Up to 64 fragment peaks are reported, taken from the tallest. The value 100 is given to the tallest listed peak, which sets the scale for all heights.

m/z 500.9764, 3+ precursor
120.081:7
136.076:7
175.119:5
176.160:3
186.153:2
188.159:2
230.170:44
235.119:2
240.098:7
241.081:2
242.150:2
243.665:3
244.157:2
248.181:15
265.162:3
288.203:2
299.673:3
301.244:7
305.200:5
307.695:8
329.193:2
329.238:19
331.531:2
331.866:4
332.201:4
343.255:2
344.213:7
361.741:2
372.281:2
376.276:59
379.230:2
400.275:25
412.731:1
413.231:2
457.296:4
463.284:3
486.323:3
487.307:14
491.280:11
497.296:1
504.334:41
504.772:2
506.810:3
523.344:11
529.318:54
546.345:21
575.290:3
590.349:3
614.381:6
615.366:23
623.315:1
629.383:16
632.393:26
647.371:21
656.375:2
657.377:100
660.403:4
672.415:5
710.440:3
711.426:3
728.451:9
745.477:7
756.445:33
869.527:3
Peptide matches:
1) [+229.1629]-VAEQVLQQK[+229.1629] 0.99
PTMs: a TMT 6/10/11-plex tag on the N-terminus and a TMT 6/10/11-plex tag on K9 | Molecular formula: C61[13C]8H119N15[15N]2O19 | Calculated monoisotopic mass: 1499.9077 Da | Precursor mass error: -0.2 ppm | Organism: Homo sapiens | Precursor neutral mass: 1499.907 Da | Stretches of unproven order: none
Fragment ions: {"y1+": 376.276, "y2+": 504.334, "y3+": 632.393, "y4+": 745.477, "b1+": 329.238, "b2+": 400.275, "b3+": 529.318, "b4+": 657.377, "b5+": 756.445, "b6+": 869.527, "y2-H2O+": 486.323, "y2-NH3+": 487.307, "y2-NH3++": 244.157, "y3-H2O+": 614.381, "y3-NH3+": 615.366, "y4-NH3+": 728.451, "a1+": 301.244, "a2+": 372.281, "a4+": 629.383, "int(LQ)": 242.150, "whole tag": 230.170}

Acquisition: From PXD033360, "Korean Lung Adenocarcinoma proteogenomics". Derived from Homo sapiens. Enzyme: trypsin. Tandem mass spectra were obtained on Q Exactive by means of HCD fragmentation.